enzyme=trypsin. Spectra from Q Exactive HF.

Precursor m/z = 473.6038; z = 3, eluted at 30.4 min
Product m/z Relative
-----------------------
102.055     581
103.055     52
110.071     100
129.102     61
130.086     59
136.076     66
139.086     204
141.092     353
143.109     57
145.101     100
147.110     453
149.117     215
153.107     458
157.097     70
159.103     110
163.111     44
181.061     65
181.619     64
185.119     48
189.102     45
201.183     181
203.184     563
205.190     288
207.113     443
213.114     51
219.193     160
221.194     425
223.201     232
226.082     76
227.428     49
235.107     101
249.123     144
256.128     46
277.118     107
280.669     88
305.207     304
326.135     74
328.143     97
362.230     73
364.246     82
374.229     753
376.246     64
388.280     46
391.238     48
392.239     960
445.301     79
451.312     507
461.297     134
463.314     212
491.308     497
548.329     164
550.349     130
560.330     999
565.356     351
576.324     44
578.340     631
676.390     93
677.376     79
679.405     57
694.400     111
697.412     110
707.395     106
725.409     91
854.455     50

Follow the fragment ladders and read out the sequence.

Precursor (3+) at m/z 473.6038: neutral mass 1417.790 Da.

With water plus a proton (19.018) as the starting point, the y ladder from the C-terminus reads:
y1 451.312: +432.294 = K(+304.21)
y2 565.356: +114.044 = N
y3 694.400: +129.044 = E
MH+ exceeds the last y ion by 724.40, corresponding to a gap (residues unknown)

b ladder (N-terminus first), start = proton (1.007):
b1 392.239: +391.232 = S with the terminal +304.21
b2 491.308: +99.069 = V
b3 578.340: +87.032 = S
b4 725.409: +147.069 = F
b5 854.455: +129.046 = E
The last b ion falls 546.33 short of MH+ minus water, which corresponds to a mass that would fit K(+304.21) + N

(+304.21)-SVSFENK(+304.21) matches; calculated mass 1417.803 Da.

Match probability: 0.99
Assigned peaks:
b3-H2O	560.33
b1	392.24
b3	578.34
immonium E	102.06
y1	451.31
b2	491.31
y2	565.36
whole tag	305.21
a2	463.31
y2-NH3	548.33
a3	550.35
y3	694.40
a4	697.41
b4-H2O	707.40
y3-H2O	676.39
b4	725.41
a1	364.25
y3-NH3	677.38
b5	854.46